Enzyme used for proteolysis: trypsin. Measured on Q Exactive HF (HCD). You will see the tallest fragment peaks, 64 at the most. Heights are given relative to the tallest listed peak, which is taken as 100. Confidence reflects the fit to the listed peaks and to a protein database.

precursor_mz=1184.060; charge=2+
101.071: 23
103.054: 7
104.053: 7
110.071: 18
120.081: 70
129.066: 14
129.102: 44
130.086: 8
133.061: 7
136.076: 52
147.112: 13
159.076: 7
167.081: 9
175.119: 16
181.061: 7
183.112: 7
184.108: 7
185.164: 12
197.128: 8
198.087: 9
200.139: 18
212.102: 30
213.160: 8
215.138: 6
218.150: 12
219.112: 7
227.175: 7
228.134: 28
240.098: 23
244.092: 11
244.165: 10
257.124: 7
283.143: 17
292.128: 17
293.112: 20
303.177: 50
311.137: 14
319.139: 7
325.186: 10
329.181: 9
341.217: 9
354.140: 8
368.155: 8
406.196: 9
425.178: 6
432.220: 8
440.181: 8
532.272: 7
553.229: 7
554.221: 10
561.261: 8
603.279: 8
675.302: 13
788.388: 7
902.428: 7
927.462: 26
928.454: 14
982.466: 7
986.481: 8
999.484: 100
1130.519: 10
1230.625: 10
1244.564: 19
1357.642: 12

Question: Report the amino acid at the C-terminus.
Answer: Residue: arginine (R).

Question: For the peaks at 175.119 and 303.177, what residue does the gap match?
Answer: With a residue mass of 128.059, glutamine (Q) matches the gap of 128.058.

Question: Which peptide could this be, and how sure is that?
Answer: {"QQNAFYEILNM[Oxidation]PNLNEEQR": "99%"}

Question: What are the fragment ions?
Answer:
101.071  a1
104.053  imm. M
120.081  imm. F
136.076  imm. Y
175.119  y1
184.108  int(PN-CO)
200.139  int(LN-CO)
212.102  int(PN)
219.112  int(AF)
227.175  int(IL)
228.134  int(LN)
240.098  b2-NH3
244.092  int(NE)
257.124  b2
283.143  int(FY-CO)
293.112  int(YE)
303.177  y2
311.137  int(FY)
325.186  int(PNL)
341.217  int(ILN)
354.140  b3-NH3
406.196  int(YEI)
425.178  b4-NH3
432.220  y3
440.181  int(FYE)
561.261  y4
675.302  y5
788.388  y6
902.428  y7
999.484  y8